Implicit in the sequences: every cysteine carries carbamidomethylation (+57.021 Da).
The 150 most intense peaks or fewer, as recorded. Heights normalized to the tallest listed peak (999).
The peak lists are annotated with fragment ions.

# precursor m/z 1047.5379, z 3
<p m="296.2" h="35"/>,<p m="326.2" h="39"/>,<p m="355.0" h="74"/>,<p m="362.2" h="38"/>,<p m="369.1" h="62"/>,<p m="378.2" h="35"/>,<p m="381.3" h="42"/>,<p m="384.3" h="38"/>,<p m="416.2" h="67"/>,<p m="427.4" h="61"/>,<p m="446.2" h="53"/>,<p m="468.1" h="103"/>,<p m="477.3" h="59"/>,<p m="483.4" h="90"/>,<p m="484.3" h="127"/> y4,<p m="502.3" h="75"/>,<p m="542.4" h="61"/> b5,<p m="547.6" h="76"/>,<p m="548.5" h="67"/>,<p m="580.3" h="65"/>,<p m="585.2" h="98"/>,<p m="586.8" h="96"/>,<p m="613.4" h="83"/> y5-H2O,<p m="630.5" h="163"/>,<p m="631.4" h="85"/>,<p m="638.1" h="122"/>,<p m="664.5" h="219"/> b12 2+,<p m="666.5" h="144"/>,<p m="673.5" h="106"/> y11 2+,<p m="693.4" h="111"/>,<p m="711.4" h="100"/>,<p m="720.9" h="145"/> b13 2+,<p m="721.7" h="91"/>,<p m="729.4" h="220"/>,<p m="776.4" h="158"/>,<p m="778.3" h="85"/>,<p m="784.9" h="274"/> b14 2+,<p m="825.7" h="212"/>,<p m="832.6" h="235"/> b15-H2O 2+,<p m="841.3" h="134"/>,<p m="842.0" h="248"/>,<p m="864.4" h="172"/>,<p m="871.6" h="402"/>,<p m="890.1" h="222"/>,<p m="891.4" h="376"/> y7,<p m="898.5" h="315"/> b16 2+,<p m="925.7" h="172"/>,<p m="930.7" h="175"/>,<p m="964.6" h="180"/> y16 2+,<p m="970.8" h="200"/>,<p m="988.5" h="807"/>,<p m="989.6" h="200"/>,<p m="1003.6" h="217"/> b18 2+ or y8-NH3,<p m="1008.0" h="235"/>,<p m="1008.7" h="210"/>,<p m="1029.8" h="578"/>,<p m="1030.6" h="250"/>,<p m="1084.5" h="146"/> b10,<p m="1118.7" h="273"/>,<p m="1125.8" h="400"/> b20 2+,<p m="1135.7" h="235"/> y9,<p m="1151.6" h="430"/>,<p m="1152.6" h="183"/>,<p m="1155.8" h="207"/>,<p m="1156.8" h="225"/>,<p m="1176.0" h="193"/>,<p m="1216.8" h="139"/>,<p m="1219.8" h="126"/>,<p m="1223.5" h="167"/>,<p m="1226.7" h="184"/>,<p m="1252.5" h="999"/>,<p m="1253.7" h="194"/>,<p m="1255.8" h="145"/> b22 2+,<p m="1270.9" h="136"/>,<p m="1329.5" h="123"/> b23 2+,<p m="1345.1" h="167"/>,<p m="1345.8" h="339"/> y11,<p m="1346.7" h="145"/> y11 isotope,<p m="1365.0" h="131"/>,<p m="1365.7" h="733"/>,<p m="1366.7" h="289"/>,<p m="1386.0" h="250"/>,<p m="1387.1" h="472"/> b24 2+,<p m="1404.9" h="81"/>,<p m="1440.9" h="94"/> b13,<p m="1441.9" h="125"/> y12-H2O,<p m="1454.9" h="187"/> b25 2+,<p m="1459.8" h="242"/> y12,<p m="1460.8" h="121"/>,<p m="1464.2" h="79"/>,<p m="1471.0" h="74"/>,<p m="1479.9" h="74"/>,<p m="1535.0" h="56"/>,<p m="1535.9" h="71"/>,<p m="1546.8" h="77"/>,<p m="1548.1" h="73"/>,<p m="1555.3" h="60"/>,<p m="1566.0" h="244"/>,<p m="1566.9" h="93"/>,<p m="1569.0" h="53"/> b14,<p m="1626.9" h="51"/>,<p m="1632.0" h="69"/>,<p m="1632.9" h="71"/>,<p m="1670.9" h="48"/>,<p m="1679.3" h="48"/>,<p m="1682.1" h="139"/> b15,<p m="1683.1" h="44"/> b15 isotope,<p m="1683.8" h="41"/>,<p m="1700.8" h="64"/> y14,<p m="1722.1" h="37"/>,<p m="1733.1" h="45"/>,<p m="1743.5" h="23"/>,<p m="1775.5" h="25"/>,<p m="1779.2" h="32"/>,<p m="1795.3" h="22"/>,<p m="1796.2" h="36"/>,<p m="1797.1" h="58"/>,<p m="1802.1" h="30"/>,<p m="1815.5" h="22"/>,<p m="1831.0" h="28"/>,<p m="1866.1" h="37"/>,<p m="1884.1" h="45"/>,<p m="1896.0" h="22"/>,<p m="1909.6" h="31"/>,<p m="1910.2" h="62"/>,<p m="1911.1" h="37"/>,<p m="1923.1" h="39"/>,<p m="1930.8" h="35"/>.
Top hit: YGIAHSTLQIENLQLNPLDEPYFDK[+8.0142]LT [99%]
Molecular formula: C137[13C]6H218N32[15N]2O45
Monoisotopic mass: 3139.5957 Da
Backbone bonds with an ion: 14 of 26
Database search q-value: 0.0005
Organism: Staphylococcus aureus
Measured neutral mass: 3139.592 Da

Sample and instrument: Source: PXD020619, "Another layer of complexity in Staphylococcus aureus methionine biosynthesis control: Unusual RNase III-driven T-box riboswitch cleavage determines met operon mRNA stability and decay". Sample: Staphylococcus aureus subsp. aureus str. Newman. Sample details: strain: Newman; material: cells; medium: chemically defined medium without methionine; treatment: methionine addition after methionine deprivation; dose: 10 mM methionine. Proteins were proteolysed with trypsin. MS2 resolution: low (0.5 m/z tolerance).